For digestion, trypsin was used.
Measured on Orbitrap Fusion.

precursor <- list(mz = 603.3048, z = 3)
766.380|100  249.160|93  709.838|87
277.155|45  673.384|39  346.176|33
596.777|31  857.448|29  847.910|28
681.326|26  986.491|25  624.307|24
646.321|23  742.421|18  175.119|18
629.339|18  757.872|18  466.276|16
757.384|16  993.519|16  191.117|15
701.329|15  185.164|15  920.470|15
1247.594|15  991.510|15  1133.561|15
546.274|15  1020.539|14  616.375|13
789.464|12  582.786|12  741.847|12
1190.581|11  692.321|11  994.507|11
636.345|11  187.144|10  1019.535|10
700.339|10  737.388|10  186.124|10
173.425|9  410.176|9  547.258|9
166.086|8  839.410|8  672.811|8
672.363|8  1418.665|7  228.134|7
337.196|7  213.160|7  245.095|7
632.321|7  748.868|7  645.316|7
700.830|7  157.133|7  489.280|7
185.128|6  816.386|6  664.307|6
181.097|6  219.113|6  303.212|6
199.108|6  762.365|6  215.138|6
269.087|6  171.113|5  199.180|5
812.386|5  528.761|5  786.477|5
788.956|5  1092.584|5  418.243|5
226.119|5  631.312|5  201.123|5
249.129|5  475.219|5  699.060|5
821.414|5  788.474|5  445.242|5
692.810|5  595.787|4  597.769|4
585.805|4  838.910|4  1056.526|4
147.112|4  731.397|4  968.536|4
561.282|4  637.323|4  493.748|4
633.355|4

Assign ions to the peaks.
int(LG) (171.113) | y1 (175.119) | a2 (249.160) | b2 (277.155) | y2 (303.212) | y3 (466.276) | y7++ (493.748) | y10++ (624.307) | y4 (629.339) | y11-NH3++ (672.811) | y11++ (681.326) | y12-H2O++ (700.830) | y12-NH3++ (701.329) | y12++ (709.838) | y5 (742.421) | y13-NH3++ (757.872) | y13++ (766.380) | y14-H2O++ (838.910) | y14-H2O++ M+1 (839.410) | y14++ (847.910) | y6 (857.448) | y7 (986.491) | y8 (1133.561) | y9 (1190.581) | y10 (1247.594) | y12 (1418.665)

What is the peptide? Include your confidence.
{"IYLGNGGFEDLYYKR": "confident"}